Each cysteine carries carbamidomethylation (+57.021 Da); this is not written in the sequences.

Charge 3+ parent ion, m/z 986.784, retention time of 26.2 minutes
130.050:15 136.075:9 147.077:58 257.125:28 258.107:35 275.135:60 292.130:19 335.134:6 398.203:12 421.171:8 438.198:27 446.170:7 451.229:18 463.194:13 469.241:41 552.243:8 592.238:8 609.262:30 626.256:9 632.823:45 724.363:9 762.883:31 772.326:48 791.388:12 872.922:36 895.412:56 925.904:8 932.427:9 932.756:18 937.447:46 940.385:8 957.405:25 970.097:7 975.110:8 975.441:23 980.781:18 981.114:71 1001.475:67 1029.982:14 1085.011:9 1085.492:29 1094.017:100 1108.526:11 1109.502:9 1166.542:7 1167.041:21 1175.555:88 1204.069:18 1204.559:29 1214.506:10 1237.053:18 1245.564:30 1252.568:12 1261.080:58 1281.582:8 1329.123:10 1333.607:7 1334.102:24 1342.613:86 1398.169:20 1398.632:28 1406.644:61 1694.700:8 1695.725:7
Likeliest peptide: APQTAPSAQQQRPYGYEQGQYGNYQQ
Certainty: 99%
Modifications: none
Calculated mass: 2957.3329 Da
Neutral mass: 2957.330 Da
Stretches of unproven order: A1-T4, P6-A8, P13-Y14
Fragment annotation:
- b20^2, 1094.017
- b21^2, 1175.555
- b24^2, 1342.613
- p-17^3, 981.114
- b18^2, 1001.475
- b25^2, 1406.644
- y2, 275.135
- y1, 147.077
- b23^2, 1261.080
- y6, 772.326
- b17^2, 937.447
- b12^2, 632.823
- b5, 469.241
- b16^2, 872.922
- y2-17, 258.107
- b14^2, 762.883
- y5, 609.262
- y21^2, 1245.564
- b20-17^2, 1085.492
- y2-18, 257.125
- y3, 438.198
- y8, 957.405
- b24-17^2, 1334.102
- b21-17^2, 1167.041
- int QY, 292.130
- b5-18, 451.229
- p-18^3, 980.781
- y21-17^2, 1237.053
- b22^2, 1204.069
- y1-17, 130.050
- b19^2, 1029.982
- int QYGN, 463.194
- b23-17^2, 1252.568
- b4, 398.203
- b15^2, 791.388
- y10, 1214.506
- b20-18^2, 1085.011
- immonium Y, 136.075
- b8, 724.363
- y14, 1694.700
- y15^2, 925.904
- y3-17, 421.171
- y4, 552.243
- y5-17, 592.238
- y8-17, 940.385
- b24-18^2, 1333.607
- b21-18^2, 1166.542
- int YGN, 335.134

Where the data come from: The spectra were recorded with HCD fragmentation. The peptides are synthetic standards.